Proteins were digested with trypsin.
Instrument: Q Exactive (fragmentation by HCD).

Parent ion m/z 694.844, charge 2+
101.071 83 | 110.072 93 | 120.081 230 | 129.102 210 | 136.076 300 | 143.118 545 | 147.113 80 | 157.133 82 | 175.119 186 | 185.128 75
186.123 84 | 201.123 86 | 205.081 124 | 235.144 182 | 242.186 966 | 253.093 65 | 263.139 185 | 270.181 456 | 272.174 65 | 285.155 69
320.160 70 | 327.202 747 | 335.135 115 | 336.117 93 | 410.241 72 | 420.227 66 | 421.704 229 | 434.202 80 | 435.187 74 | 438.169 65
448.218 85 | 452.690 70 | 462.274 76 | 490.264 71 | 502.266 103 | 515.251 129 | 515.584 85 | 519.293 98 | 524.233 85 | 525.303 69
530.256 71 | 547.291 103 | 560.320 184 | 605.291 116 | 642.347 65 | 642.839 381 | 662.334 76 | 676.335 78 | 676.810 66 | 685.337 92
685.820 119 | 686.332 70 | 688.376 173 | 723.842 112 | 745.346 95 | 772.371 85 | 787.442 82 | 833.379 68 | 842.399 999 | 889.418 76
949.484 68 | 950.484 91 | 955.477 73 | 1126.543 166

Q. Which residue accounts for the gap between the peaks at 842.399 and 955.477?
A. The distance between the peaks is 113.078, which fits the residue mass of leucine or isoleucine (L/I), 113.084.

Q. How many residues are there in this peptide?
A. A total of 12 residues.

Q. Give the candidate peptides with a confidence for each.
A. VYGNLPPTENER, 99%

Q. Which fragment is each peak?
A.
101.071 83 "n/a" | 110.072 93 "n/a" | 120.081 230 "n/a" | 129.102 210 "n/a" | 136.076 300 "immonium Y" | 143.118 545 "n/a" | 147.113 80 "n/a" | 157.133 82 "n/a" | 175.119 186 "y1" | 185.128 75 "n/a"
186.123 84 "n/a" | 201.123 86 "n/a" | 205.081 124 "n/a" | 235.144 182 "a2" | 242.186 966 "n/a" | 253.093 65 "n/a" | 263.139 185 "b2" | 270.181 456 "n/a" | 272.174 65 "n/a" | 285.155 69 "internal GNL"
320.160 70 "b3" | 327.202 747 "n/a" | 335.135 115 "internal YGN" | 336.117 93 "n/a" | 410.241 72 "n/a" | 420.227 66 "n/a" | 421.704 229 "y7(2+)" | 434.202 80 "b4" | 435.187 74 "n/a" | 438.169 65 "n/a"
448.218 85 "internal YGNL" | 452.690 70 "n/a" | 462.274 76 "n/a" | 490.264 71 "n/a" | 502.266 103 "n/a" | 515.251 129 "n/a" | 515.584 85 "n/a" | 519.293 98 "a5" | 524.233 85 "n/a" | 525.303 69 "n/a"
530.256 71 "b5-NH3" | 547.291 103 "b5" | 560.320 184 "n/a" | 605.291 116 "n/a" | 642.347 65 "n/a" | 642.839 381 "n/a" | 662.334 76 "n/a" | 676.335 78 "n/a" | 676.810 66 "n/a" | 685.337 92 "n/a"
685.820 119 "n/a" | 686.332 70 "precursor-NH3(2+)" | 688.376 173 "n/a" | 723.842 112 "n/a" | 745.346 95 "y6" | 772.371 85 "n/a" | 787.442 82 "n/a" | 833.379 68 "n/a" | 842.399 999 "y7" | 889.418 76 "n/a"
949.484 68 "n/a" | 950.484 91 "n/a" | 955.477 73 "y8" | 1126.543 166 "y10"